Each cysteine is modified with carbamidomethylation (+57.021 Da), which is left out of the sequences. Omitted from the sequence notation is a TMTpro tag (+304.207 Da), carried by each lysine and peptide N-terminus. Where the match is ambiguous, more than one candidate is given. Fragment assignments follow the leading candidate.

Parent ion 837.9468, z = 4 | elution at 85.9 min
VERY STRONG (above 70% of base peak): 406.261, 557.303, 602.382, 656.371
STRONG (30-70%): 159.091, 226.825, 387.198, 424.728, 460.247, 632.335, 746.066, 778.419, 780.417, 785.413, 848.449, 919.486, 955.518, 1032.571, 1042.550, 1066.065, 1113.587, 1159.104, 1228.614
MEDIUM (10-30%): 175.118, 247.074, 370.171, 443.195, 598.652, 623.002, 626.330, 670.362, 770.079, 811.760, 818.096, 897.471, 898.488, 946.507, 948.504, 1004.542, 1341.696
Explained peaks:
y(1) +R	175.118
y(3) +PD	387.198
y(5) +GL	557.303
y(6) +V	656.371
y(7) +E	785.413
y(9) +GL	955.518
y(10) +S	1042.550
y(11) +A	1113.587
y(12) +D	1228.614
y(13) +I	1341.696
y(15)^2+ +TL	778.419
y(20)^2+	1066.065
y(21)^2+ +W	1159.104
b(1) +T	406.261
b(3) +PV	602.382
b(5) +MD	848.449
b(6) +A	919.486
b(7) +L	1032.571
b(11)^2+	780.417
b(13)^2+ +PH	897.471
b(13)^3+	598.652
b(14)^3+ +T	632.335
b(15)^2+ +L	1004.542
b(17)^3+ +ID	746.066
y(3)-NH3	370.171
internal-MD	247.074
internal-PVMD	443.195
immonium W	159.091
Likeliest peptide: TPVMDALWANRPHTLIDASGLEVGLPDR
ID confidence: high
Other possibilities: n/a
Modifications: only the fixed ones | Monoisotopic mass: 3347.7621 Da | Error: -1.2 ppm | Share of listed intensity explained: 81% | Bond coverage: 19 of 27 | Precursor neutral mass: 3347.758 Da | Order not fixed by the main ion series: P2-V3, M4-D5, A9-R11, P12-H13, G20-L21, G24-L25, P26-D27

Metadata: Protein cleavage by trypsin. Tandem mass spectra were obtained on Orbitrap Fusion Lumos.